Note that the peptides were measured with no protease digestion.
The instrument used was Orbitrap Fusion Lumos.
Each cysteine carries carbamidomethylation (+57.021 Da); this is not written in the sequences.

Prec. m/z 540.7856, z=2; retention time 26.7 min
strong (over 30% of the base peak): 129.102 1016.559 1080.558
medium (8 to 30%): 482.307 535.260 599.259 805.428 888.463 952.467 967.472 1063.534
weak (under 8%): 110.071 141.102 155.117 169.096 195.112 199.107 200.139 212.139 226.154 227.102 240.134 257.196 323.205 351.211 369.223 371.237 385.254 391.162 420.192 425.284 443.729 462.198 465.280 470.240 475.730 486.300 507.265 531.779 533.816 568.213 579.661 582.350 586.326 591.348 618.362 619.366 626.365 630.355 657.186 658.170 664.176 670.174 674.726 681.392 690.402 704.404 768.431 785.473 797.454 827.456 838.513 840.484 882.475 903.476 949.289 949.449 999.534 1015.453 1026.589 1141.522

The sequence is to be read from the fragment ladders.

With a charge of 2+, the precursor at m/z 540.7856 amounts to 1079.557 Da as a neutral molecule.

Reading the y ions from the C-terminus, with water plus a proton (19.018) as the start:
y(n) 385.254: +366.236 = a gap, not read here
y(n) 482.307: +97.053 = P
y(n) 619.366: +137.059 = H
y(n) 690.402: +71.036 = A
y(n) 805.428: +115.026 = D
y(n) 952.467: +147.039 = M(+15.99)
Beyond the last y ion, up to the whole peptide (MH+): 128.10 = K

b ladder from the N-terminus, baseline proton = 1.007:
b(n) 391.162: +390.155 = a gap, not read here
b(n) 462.198: +71.036 = A
b(n) 599.259: +137.061 = H

Reading, N- to C-terminus: KM[+15.9949]DAHP[366.236] (unresolved stretches are given as masses).

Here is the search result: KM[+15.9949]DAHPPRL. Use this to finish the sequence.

The gap of 366.236 is PRL, calculated 366.238.
Total: 1079.555 Da calculated, 1079.557 Da from the precursor.

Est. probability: 99%
Labelled peaks: 110.071 imm(H), 212.139 b2-CH4SO, 351.211 int. PPR, 385.254 y3, 391.162 b3, 462.198 b4, 465.280 y4-NH3, 482.307 y4, 531.779 prec-H2O++, 535.260 b5-CH4SO, 599.259 b5, 619.366 y5, 690.402 y6, 805.428 y7, 888.463 y8-CH4SO, 952.467 y8, 1080.558 prec